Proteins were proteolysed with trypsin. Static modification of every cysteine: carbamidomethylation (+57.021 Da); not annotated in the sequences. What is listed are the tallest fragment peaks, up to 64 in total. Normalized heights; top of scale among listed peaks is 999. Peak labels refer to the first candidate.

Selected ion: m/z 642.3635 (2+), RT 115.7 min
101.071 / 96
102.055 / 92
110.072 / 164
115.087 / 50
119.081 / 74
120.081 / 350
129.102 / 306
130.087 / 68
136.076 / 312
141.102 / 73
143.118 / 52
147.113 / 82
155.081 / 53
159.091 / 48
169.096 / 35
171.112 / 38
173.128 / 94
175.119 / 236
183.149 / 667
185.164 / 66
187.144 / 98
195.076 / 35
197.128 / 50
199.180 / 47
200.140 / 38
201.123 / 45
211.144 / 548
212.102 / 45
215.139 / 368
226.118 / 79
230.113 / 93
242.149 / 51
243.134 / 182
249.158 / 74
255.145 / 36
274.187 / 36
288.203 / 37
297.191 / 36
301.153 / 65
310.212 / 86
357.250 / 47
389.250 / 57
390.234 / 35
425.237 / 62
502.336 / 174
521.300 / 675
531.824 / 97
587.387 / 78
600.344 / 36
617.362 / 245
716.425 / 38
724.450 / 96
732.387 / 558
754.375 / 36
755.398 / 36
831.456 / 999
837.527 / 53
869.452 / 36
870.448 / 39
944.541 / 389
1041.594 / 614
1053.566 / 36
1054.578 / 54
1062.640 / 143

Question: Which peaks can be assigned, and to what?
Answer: 175.12 [y1+]; 288.20 [y2+]; 389.25 [y3+]; 502.34 [y4+]; 617.36 [y5+]; 732.39 [y6+]; 831.46 [y7+]; 944.54 [y8+]; 1041.59 [y9+]; 521.30 [y9++]; 243.13 [b2+]; 215.14 [a2+]; 183.15 [int PL-CO]; 211.14 [int PL]; 310.21 [int PLV]; 425.24 [int PLVD]; 102.06 [E immonium]

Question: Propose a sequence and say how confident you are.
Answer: LEPLVDDLTLR
Certainty: firm

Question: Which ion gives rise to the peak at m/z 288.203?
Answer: The peak at m/z 288.203 belongs to y2+, i.e. the last 2 residues (LR), charge 1+.

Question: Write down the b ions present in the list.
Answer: b2.